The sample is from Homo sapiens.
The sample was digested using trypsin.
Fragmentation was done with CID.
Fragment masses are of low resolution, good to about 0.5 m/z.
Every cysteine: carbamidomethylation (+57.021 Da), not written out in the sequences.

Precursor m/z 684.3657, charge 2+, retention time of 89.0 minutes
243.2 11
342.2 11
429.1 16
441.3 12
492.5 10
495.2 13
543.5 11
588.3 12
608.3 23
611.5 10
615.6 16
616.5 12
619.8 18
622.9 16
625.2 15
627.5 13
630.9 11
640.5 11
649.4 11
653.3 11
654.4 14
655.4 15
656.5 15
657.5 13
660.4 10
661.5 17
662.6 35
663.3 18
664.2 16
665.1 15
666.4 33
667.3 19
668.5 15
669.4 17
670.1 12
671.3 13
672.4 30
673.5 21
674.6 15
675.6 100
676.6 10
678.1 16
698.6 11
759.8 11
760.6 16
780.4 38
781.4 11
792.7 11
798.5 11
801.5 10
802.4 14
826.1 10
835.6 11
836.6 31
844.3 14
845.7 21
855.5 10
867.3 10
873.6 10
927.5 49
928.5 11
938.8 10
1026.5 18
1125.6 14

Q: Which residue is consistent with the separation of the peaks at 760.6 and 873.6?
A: The step is 113.0; leucine or isoleucine (L/I) has residue mass 113.1 and matches it.

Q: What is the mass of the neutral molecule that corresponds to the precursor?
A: From (m/z − 1.00728) × 2 we get 1366.717 Da.

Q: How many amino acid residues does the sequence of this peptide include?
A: Length: 12 residues.

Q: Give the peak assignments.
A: 495.2 (y4), 608.3 (y5), 780.4 (y7), 927.5 (y8), 1026.5 (y9), 1125.6 (y10), 243.2 (b2), 342.2 (b3), 441.3 (b4), 588.3 (b5), 760.6 (b7), 873.6 (b8), 855.5 (b8-H2O), 675.6 (parent-H2O++), 781.4 (y7 isotope), 928.5 (y8 isotope)

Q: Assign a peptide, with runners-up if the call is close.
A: LEVVFTALM(+15.99)NSK
ID confidence: 99%
Lower-ranked matches: nothing close